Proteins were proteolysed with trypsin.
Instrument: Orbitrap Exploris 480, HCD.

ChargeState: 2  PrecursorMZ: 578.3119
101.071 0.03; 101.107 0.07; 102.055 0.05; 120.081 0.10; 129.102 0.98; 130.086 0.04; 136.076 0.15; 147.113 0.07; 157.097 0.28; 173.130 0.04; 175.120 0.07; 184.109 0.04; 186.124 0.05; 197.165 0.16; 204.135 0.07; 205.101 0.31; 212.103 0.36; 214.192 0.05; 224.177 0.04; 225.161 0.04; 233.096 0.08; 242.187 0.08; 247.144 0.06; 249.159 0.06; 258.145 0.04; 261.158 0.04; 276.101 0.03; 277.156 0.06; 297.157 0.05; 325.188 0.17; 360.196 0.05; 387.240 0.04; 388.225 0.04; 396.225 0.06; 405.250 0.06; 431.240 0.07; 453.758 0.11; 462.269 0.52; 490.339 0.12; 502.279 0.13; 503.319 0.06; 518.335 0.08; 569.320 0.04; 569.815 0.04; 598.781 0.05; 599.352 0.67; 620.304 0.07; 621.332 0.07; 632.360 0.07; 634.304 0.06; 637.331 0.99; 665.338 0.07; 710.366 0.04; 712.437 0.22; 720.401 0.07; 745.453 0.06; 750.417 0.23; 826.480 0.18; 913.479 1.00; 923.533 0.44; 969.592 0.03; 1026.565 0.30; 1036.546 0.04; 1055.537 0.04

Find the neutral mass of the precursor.
1154.609 Da, i.e. (m/z − 1.00728) × 2.

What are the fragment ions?
147.113: y1 +K; 204.135: y2 +G; 599.352: y6; 712.437: y7 +L; 826.480: y8 +N; 923.533: y9 +P; 462.269: y9^2; 233.096: b2 +TM; 129.102: y1-H2O; 130.086: y1-NH3; 186.124: y2-H2O; 453.758: y9-NH3^2; 205.101: a2; 297.157: PAQ internal; 325.188: PNL internal; 396.225: NLPA internal; 101.071: imm Q; 101.107: imm K

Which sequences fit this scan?
#1 TMPNLPAQVGK, probability 0.99

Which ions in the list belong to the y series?
y1, y2, y6, y7, y8 and y9.

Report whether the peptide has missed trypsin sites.
None present.

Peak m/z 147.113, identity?
The peak at m/z 147.113 comes from y1, that is, the last residue (K), charge 1+.

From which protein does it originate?
Pyrroline-5-carboxylate reductase (proC, F0RB88, Cellulophaga lytica), residues 115 to 125.